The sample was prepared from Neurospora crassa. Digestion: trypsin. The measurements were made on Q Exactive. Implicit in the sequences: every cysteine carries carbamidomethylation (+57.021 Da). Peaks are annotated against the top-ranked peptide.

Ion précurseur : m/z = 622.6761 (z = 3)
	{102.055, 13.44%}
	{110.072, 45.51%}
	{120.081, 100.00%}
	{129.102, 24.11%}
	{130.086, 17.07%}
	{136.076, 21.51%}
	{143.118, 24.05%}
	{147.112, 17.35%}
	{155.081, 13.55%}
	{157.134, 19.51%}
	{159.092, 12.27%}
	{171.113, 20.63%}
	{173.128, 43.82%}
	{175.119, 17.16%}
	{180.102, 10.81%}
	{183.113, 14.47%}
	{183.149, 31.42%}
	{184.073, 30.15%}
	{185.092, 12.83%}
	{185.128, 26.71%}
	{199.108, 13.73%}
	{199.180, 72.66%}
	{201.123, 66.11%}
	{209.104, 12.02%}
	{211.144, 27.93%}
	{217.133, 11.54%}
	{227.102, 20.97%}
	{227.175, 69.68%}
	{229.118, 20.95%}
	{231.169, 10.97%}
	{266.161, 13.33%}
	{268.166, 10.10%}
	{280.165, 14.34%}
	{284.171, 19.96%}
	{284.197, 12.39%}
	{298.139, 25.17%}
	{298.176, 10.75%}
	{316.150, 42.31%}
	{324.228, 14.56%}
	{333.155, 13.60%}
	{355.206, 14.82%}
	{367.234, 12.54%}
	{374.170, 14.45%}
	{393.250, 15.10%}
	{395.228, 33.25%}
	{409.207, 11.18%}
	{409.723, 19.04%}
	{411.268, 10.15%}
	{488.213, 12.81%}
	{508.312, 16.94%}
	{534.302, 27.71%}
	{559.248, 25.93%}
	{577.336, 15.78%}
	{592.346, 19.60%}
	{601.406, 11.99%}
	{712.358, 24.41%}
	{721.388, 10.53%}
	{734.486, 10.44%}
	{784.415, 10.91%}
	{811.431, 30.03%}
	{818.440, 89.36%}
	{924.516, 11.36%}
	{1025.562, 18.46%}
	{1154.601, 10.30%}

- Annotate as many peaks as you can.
  147.112 y1 +K; 284.171 y2 +H; 355.206 y3 +A; 712.358 y6 +DEI; 811.431 y7 +V; 924.516 y8 +L; 1025.562 y9 +T; 1154.601 y10 +E; 201.123 b2 +LS; 316.150 b3 +D; 129.102 y1-H2O; 130.086 y1-NH3; 266.161 y2-H2O; 183.113 b2-H2O; 298.139 b3-H2O; 173.128 a2; 284.197 int. ILG; 102.055 immonium E; 110.072 immonium H

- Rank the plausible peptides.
  LSDILGLETLVDEIAHK
Assignment confidence: 99%

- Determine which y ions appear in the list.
  y1, y2, y3, y6, y7, y8, y9 and y10.

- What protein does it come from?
  Catechol dioxygenase (NCU04072, Q7RZE7), residues 78 to 94.